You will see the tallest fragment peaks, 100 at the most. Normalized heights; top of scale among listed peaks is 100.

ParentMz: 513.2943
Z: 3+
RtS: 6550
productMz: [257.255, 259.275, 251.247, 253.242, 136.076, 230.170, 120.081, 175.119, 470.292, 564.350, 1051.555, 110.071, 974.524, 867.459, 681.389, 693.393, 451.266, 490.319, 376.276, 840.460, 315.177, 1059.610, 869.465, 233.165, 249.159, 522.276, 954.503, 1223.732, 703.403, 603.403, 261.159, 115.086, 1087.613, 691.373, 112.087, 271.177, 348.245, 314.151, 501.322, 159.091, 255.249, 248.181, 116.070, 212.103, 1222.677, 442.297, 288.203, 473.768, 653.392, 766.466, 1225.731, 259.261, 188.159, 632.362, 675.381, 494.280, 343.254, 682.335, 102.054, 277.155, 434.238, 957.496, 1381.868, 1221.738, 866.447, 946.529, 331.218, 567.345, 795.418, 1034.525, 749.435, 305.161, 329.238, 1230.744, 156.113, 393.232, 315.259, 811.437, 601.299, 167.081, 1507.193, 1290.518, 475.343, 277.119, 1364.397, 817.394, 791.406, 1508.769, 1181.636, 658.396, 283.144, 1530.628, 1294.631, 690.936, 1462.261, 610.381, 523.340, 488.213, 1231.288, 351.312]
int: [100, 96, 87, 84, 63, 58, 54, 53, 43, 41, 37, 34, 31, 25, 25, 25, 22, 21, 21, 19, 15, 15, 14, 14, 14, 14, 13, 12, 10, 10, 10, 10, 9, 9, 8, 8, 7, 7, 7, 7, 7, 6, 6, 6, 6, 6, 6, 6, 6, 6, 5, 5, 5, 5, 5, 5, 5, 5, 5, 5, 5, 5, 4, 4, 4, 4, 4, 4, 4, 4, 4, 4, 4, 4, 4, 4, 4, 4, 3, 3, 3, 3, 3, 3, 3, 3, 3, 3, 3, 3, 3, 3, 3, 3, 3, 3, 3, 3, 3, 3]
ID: (+229.16)-TRPNFELYLR (confident)
Molecular formula: C68[13C]4H113N18[15N]O18
Error: -0.3 ppm
Matched intensity: 41%
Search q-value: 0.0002
Organism: Mytilus galloprovincialis
Precursor neutral mass: 1536.861 Da
Peaks accounted for:
imm E	102.054
imm R-NH3	112.087
imm F	120.081
imm Y	136.076
y1	175.119
whole tag	230.170
y2-NH3	271.177
y2	288.203
b1	331.218
y3-NH3	434.238
y3	451.266
b2-NH3	470.292
internal-PNFE	488.213
y4	564.350
b3-NH3	567.345
internal-PNFEL	601.299
y5-H2O	675.381
b4-NH3	681.389
y5	693.393
y6	840.460
a6	946.529
y7	954.503
b6-NH3	957.496
b6	974.524
y8-NH3	1034.525
y8	1051.555
a7	1059.610
b7	1087.613

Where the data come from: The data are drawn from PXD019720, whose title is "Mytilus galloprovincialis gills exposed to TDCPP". Taxon: Mytilus galloprovincialis. Sample conditions: run type: fraction series; material: gills; mixed conditions: control, solvent control (acetone) and TDCPP 10 µg/L at 7 and 28 days; extract: high pH reversed-phase peptide fraction; fraction: fraction 7. Proteolysis was carried out with trypsin. Instrument used: LTQ Orbitrap Elite.